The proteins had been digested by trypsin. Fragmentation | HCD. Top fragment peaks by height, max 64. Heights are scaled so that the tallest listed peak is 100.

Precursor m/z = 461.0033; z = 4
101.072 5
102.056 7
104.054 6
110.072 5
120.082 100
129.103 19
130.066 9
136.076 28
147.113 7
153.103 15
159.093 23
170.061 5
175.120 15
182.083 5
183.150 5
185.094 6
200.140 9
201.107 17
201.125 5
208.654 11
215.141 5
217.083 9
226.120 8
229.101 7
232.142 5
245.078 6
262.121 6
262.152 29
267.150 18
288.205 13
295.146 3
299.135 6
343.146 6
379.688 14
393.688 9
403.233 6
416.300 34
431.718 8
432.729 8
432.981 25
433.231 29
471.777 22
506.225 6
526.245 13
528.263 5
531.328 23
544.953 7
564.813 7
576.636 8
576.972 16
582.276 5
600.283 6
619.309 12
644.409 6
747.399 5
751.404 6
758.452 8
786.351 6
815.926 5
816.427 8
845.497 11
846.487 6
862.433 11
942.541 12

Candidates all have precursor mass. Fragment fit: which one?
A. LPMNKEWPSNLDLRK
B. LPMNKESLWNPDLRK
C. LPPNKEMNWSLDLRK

A, sequence LPMNKEWPSNLDLRK. For the b and y ions, the match counts are 12 for A, 7 for B and 7 for C.

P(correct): 0.99
Annotation: 147.113 = y1; 416.300 = y3; 208.654 = y3^2+; 531.328 = y4; 644.409 = y5; 758.452 = y6; 845.497 = y7; 942.541 = y8; 471.777 = y8^2+; 564.813 = y9^2+; 815.926 = y13^2+; 576.636 = y14^3+; 432.729 = y14^4+; 129.103 = y1-18; 200.140 = y3-17^2+; 183.150 = a2; 299.135 = internal PSN; 343.146 = internal PMN; 600.283 = internal PMNKE; 102.056 = imm. E; 104.054 = imm. M; 159.093 = imm. W; 576.972 = y14^3+ isotope; 816.427 = y13^2+ isotope